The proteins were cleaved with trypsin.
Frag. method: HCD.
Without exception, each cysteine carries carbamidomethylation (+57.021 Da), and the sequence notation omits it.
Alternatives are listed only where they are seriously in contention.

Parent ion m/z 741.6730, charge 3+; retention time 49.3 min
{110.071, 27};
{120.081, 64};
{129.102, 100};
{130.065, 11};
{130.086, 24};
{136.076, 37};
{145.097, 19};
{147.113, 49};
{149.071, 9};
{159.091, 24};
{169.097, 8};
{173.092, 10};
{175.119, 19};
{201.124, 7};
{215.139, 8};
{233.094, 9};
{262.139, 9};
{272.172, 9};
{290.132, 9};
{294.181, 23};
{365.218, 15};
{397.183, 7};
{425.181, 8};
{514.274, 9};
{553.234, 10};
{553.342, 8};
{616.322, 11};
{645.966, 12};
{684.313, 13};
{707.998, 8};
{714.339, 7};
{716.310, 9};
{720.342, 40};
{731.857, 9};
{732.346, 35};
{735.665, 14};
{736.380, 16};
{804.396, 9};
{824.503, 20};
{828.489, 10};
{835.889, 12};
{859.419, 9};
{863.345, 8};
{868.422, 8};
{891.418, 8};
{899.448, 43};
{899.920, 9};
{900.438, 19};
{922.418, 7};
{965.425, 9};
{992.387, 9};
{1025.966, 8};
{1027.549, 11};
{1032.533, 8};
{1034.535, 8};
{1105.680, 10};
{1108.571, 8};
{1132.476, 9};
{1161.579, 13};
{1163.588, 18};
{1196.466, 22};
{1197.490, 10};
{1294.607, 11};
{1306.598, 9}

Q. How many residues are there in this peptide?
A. 18 residues.

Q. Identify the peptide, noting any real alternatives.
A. TADHQYM(+15.99)EGFKYELEAFK, very high, 99%

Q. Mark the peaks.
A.
y1 147.113
y2 294.181
y3 365.218
y6 736.380
y7 899.448
y8 1027.549
y8^2 514.274
y10^2 616.322
y13^2 835.889
y14^2 899.920
y15^3 645.966
y16^2 1025.966
y16^3 684.313
b2 173.092
b4 425.181
b5 553.234
b6 716.310
b7 863.345
b8 992.387
b10 1196.466
b16^2 965.425
y1-H2O 129.102
y1-NH3 130.086
y14-NH3^2 891.418
b10-CH4SO 1132.476
a2 145.097
a4 397.183
precursor-CH4SO^3 720.342
precursor-H2O^3 735.665
imm H 110.071
imm F 120.081
imm Y 136.076